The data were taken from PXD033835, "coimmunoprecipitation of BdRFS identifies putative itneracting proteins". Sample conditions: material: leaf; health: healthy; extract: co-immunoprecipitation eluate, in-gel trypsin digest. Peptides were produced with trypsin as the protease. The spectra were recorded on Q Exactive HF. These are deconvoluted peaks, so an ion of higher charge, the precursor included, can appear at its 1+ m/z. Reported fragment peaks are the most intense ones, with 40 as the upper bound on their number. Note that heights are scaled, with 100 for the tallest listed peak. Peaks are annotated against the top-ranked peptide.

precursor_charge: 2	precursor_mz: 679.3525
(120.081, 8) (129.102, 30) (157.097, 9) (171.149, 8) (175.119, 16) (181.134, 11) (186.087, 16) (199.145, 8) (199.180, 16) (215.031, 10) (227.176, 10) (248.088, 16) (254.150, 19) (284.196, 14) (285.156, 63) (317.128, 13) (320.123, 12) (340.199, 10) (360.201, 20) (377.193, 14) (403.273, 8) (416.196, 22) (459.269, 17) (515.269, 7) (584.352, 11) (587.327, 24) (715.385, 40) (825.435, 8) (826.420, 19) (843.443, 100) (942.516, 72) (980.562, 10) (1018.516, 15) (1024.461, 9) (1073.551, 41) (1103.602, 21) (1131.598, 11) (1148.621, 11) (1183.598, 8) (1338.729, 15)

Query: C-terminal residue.
Residue: arginine (R).

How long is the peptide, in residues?
It has 12 residues.

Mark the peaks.
y1 +R 175.119
y3 +NA 360.201
y4 +V 459.269
y5 +Q 587.327
y6 +Q 715.385
y7 +Q 843.443
y8 +V 942.516
y9 +M 1073.551
b2 +VG 157.097
b3 +Q 285.156
b4 +M 416.196
b5 +V 515.269
b11 1183.598
y7-NH3 826.420
a2 129.102
int. GQ 186.087
int. GQM 317.128

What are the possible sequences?
1) VGQMVQQQVNAR: almost certain

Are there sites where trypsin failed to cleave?
No missed sites.

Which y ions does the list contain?
y1, y3, y4, y5, y6, y7, y8 and y9.